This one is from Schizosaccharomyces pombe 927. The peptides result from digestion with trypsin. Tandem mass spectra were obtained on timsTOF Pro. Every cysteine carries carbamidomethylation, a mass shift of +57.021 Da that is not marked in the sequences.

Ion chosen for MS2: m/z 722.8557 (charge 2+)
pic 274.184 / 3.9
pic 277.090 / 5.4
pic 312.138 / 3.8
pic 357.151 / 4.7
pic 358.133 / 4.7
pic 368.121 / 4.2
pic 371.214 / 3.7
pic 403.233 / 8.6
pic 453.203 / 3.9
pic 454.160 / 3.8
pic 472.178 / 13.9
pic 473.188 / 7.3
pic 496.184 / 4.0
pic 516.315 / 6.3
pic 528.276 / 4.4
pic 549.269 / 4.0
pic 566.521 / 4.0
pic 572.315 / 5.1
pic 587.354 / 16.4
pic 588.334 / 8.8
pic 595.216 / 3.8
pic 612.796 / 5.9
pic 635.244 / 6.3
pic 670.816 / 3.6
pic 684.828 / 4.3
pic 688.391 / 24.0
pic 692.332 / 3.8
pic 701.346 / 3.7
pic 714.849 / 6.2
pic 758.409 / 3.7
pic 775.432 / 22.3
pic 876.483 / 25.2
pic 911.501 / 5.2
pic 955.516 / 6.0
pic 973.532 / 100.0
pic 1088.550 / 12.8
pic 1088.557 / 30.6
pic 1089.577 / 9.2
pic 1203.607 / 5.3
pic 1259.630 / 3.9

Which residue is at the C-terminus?
R, that is, arginine.

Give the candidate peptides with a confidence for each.
- NAGNDPTSTALEVR (very strong, 99%)

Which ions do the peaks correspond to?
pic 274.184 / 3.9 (y2)
pic 277.090 / 5.4 (unknown)
pic 312.138 / 3.8 (unknown)
pic 357.151 / 4.7 (b4)
pic 358.133 / 4.7 (AGND internal)
pic 368.121 / 4.2 (unknown)
pic 371.214 / 3.7 (unknown)
pic 403.233 / 8.6 (y3)
pic 453.203 / 3.9 (unknown)
pic 454.160 / 3.8 (b5-H2O)
pic 472.178 / 13.9 (b5)
pic 473.188 / 7.3 (unknown)
pic 496.184 / 4.0 (unknown)
pic 516.315 / 6.3 (y4)
pic 528.276 / 4.4 (unknown)
pic 549.269 / 4.0 (unknown)
pic 566.521 / 4.0 (unknown)
pic 572.315 / 5.1 (unknown)
pic 587.354 / 16.4 (y5)
pic 588.334 / 8.8 (unknown)
pic 595.216 / 3.8 (unknown)
pic 612.796 / 5.9 (unknown)
pic 635.244 / 6.3 (unknown)
pic 670.816 / 3.6 (unknown)
pic 684.828 / 4.3 (unknown)
pic 688.391 / 24.0 (y6)
pic 692.332 / 3.8 (unknown)
pic 701.346 / 3.7 (unknown)
pic 714.849 / 6.2 (unknown)
pic 758.409 / 3.7 (y7-NH3)
pic 775.432 / 22.3 (y7)
pic 876.483 / 25.2 (y8)
pic 911.501 / 5.2 (unknown)
pic 955.516 / 6.0 (y9-H2O)
pic 973.532 / 100.0 (y9)
pic 1088.550 / 12.8 (unknown)
pic 1088.557 / 30.6 (y10)
pic 1089.577 / 9.2 (unknown)
pic 1203.607 / 5.3 (unknown)
pic 1259.630 / 3.9 (y12)

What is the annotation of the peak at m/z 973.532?
Ion: y9. m/z: 973.532. Corresponds to the last 9 residues (PTSTALEVR), charge 1+.

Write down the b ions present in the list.
b4 and b5.

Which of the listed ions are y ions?
y2, y3, y4, y5, y6, y7, y8, y9, y10 and y12.

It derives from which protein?
Uncharacterized RNA-binding protein C902.04 (SPBC902.04, Q9USP9), residues 234 to 247.